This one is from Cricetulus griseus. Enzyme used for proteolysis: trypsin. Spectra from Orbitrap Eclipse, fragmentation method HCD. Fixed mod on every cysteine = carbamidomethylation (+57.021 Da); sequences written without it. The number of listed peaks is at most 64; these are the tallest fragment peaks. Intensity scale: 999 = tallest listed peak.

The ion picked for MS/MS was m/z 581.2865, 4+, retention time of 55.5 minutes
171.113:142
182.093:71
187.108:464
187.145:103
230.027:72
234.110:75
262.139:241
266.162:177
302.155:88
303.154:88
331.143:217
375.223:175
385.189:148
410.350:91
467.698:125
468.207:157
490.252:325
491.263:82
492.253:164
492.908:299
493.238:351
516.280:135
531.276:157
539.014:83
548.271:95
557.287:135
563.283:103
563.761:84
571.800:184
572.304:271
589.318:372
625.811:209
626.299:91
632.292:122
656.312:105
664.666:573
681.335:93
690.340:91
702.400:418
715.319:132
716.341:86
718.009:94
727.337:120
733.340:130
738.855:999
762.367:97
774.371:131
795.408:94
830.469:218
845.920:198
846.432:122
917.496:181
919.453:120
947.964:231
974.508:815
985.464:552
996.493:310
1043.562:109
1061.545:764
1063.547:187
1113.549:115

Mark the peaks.
y14 2+ = 738.855; y19 3+ = 664.666; y10 = 985.464; y10 2+ = 493.238; y19 2+ = 996.493; y14 3+ = 492.908; y18 2+ = 947.964; b3 = 331.143; y12 2+ = 625.811; y16 2+ = 845.920; int(HK) = 266.162; b2 = 171.113; y11 2+ = 557.287; int(PGFTL) = 516.280; b7-H2O = 715.319; y8 = 774.371; b7 = 733.340; b6 = 632.292; b8 = 846.432; y17 2+ = 919.453; y11 = 1113.549; y6 = 548.271; y20 3+ = 718.009; y15 2+ = 795.408; y13-H2O 2+ = 681.335; y13 2+ = 690.340; a3 = 303.154

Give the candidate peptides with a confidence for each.
LGCPGFTLPEHKPNPEEGGASK
Confidence in the match: 0.99
Alternatives: none close
Looks chimeric with: VSGSQIVDIDK, charge 2, m/z 580.81; its peaks: b2 = 187.108; y2 = 262.139; y3 = 375.223; y4 = 490.252; b6 = 572.304; y5 = 589.318; y6 = 702.400; y8 = 917.496; y10 = 1061.545